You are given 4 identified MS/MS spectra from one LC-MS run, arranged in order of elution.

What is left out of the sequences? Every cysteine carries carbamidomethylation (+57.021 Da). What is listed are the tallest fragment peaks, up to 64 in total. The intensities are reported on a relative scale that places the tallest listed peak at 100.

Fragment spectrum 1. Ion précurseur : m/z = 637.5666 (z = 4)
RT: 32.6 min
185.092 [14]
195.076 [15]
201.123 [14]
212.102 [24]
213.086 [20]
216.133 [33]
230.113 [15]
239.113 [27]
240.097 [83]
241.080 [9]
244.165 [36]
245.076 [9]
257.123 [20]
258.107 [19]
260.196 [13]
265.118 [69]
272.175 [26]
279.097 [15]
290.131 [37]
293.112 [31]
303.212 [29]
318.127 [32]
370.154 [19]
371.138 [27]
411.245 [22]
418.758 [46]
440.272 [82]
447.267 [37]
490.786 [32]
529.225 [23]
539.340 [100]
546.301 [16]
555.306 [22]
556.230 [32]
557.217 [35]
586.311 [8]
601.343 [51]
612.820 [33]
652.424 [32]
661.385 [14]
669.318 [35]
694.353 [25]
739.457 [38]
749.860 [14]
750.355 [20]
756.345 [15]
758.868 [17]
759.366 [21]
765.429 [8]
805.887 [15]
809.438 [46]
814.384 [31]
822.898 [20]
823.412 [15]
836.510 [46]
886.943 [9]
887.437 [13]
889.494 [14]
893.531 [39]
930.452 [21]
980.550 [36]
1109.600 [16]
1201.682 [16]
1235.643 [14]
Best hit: QQMWISKQEYDESGPSIVHRK isolated at M+1
How sure: 90%
Modified residues: none; Neutral mass: 2546.237 Da (M+1 peak)
Ions assigned:
  185.09 internal-PS
  201.12 internal-IS
  216.13 internal-SK
  230.11 internal-QE-CO
  239.11 b2-H2O
  240.10 b2-NH3
  245.08 internal-DE
  257.12 b2
  258.11 internal-QE
  265.12 internal-EY-CO
  279.10 internal-YD
  290.13 internal-MW-CO
  293.11 internal-EY
  303.21 y2
  318.13 internal-MW
  370.15 b3-H2O
  371.14 b3-NH3
  418.76 y7++
  440.27 y3
  447.27 y8++
  490.79 y9++
  539.34 y4
  546.30 y10-H2O++
  555.31 y10++
  556.23 b4-H2O
  557.22 b4-NH3
  612.82 y11++
  652.42 y5
  669.32 b5-H2O
  694.35 y12++
  739.46 y6
  749.86 y13-H2O++
  750.36 y13-NH3++
  756.35 b6-H2O
  758.87 y13++
  759.37 y13++ 13C
  814.38 y14-NH3++
  822.90 y14++
  836.51 y7
  886.94 y15++
  893.53 y8
  930.45 y16++
  980.55 y9
  1109.60 y10

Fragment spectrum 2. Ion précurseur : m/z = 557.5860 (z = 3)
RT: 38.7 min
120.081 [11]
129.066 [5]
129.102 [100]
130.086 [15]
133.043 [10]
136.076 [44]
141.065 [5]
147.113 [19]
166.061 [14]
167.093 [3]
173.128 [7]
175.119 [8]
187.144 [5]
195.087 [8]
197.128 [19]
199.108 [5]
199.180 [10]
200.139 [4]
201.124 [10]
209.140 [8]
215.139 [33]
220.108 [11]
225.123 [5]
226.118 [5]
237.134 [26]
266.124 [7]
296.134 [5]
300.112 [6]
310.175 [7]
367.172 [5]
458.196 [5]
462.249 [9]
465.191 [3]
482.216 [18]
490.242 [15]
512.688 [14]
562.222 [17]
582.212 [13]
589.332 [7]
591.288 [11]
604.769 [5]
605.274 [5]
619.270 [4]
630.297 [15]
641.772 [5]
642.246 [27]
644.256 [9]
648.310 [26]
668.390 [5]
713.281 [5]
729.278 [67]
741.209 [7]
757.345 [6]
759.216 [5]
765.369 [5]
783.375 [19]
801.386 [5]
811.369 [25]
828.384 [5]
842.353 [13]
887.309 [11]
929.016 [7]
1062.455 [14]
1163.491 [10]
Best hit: ELAGHTGYLSCCRF
How sure: 90%
Modified residues: only the fixed ones; Error: +1.2 ppm; Neutral mass: 1669.736 Da
Ions assigned:
  120.08 Imm-F
  133.04 Imm-C(cam)
  136.08 Imm-Y
  215.14 a2
  225.12 b2-H2O
  266.12 internal-AGH
  296.13 internal-GHT
  367.17 internal-AGHT
  465.19 y3-NH3
  482.22 y3
  490.24 b5-H2O
  591.29 b6-H2O
  641.77 y10-H2O++
  642.25 y4
  648.31 b7-H2O
  729.28 y5
  811.37 b8-H2O
  842.35 y6
  1163.49 y9

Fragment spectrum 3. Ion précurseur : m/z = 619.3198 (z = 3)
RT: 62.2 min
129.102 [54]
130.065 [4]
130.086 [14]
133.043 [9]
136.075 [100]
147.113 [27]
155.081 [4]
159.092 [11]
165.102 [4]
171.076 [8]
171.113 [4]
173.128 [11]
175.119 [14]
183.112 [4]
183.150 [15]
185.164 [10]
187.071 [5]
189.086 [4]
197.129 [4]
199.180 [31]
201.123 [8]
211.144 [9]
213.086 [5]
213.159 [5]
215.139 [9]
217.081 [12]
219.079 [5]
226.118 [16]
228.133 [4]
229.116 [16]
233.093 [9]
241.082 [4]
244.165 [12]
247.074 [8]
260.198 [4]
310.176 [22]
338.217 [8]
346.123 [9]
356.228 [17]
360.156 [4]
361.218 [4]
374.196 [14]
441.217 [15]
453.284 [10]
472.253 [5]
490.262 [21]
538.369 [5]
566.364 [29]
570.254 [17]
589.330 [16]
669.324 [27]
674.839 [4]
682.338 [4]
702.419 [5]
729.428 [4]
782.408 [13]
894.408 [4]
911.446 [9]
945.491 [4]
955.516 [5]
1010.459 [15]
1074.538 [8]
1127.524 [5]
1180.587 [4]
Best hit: KNLPIYSEEIVEMYK
How sure: 99%
Modified residues: none; Error: -3.3 ppm; Neutral mass: 1854.938 Da
Ions assigned:
  129.10 y1-H2O
  130.09 y1-NH3
  136.08 Imm-Y
  147.11 y1
  183.15 internal-LP-CO
  185.16 internal-IV-CO
  189.09 internal-SE-CO
  201.12 internal-VE-CO
  211.14 internal-LP
  213.16 internal-IV
  217.08 internal-SE
  226.12 b2-NH3
  228.13 internal-NL
  229.12 internal-VE
  310.18 y2
  338.22 b3-H2O
  346.12 internal-SEE
  356.23 b3
  360.16 internal-VEM
  441.22 y3
  453.28 b4
  538.37 a5
  566.36 b5
  570.25 y4
  669.32 y5
  729.43 b6
  782.41 y6
  911.45 y7
  945.49 b8
  1074.54 b9
  1127.52 y9

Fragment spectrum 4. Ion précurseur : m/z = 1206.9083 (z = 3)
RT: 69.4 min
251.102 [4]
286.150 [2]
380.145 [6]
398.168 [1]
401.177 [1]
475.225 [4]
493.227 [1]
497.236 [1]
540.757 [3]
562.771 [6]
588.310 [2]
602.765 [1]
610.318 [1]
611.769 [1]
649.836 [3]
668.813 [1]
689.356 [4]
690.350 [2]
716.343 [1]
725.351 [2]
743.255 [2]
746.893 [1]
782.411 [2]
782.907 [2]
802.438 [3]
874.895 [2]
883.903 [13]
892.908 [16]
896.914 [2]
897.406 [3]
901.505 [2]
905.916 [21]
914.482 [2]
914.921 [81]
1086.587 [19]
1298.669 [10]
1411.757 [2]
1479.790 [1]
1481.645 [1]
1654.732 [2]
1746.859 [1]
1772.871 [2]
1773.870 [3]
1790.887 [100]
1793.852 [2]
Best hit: DFEQEM[Oxidation]ATAASSSSLEKSYELPDGQVITIGNER
How sure: 90%
Modified residues: oxidation on M6; Error: +9.7 ppm; Neutral mass: 3617.703 Da
Ions assigned:
  251.10 internal-SY
  286.15 y2-H2O
  380.15 internal-SYE
  398.17 internal-PDGQ
  401.18 y3-NH3
  475.23 y4
  493.23 internal-SYEL
  497.24 internal-PDGQV
  588.31 y5
  610.32 internal-PDGQVI
  649.84 y12++
  689.36 y6
  802.44 y7
  901.51 y8
  1086.59 y10
  1298.67 y12
  1411.76 y13
  1772.87 y16-H2O
  1773.87 y16-NH3
  1790.89 y16

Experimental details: Organism(s): Homo sapiens. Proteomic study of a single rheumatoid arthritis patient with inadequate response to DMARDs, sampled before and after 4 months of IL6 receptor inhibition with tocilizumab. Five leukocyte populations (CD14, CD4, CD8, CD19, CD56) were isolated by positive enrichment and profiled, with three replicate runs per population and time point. Conditions of this sample: clinical group: rheumatoid arthritis; material: CD56+ NK cells; method: LC-MS/MS Q Exactive. The fragmentation method was HCD.